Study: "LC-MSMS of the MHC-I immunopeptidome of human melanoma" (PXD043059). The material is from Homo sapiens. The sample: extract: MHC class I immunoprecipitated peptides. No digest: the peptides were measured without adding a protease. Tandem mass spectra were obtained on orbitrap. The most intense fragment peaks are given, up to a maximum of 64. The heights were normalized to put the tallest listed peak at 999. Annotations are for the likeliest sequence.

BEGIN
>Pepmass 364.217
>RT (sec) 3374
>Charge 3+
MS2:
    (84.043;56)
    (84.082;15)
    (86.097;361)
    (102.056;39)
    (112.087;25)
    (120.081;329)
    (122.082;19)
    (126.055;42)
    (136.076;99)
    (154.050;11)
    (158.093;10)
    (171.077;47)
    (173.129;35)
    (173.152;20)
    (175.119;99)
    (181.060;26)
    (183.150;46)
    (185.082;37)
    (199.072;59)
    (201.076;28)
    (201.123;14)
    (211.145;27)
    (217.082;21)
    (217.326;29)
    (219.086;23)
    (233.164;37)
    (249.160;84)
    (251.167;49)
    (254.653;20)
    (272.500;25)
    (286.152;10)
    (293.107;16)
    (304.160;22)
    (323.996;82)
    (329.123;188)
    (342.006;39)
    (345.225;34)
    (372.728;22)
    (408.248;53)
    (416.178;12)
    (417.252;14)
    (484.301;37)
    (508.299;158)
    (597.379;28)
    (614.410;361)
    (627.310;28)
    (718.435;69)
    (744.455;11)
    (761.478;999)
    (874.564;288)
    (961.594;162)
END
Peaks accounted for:
175.119 → y1
345.225 → y3
251.167 → y4^2+
614.410 → y5
761.478 → y6
874.564 → y7
961.594 → y8
217.082 → b2
158.093 → y1-NH3
484.301 → y4-NH3
597.379 → y5-NH3
744.455 → y6-NH3
372.728 → y6-NH3^2+
199.072 → b2-H2O
102.056 → a1
173.129 → int. SL-CO
201.123 → int. SL
84.043 → imm(E-H2O)
86.097 → imm(L/I)
112.087 → imm(R-NH3)
120.081 → imm(F)
Peptide: ESLFIRAVR
Confidence: 99%
Molecular formula: C49H83N15O13
Cleavages seen: 7 of 8
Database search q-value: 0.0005
From protein: Cartilage-associated protein (CRTAP, O75718)
Taxon: Homo sapiens
Order not shown by the fragments: A7-V8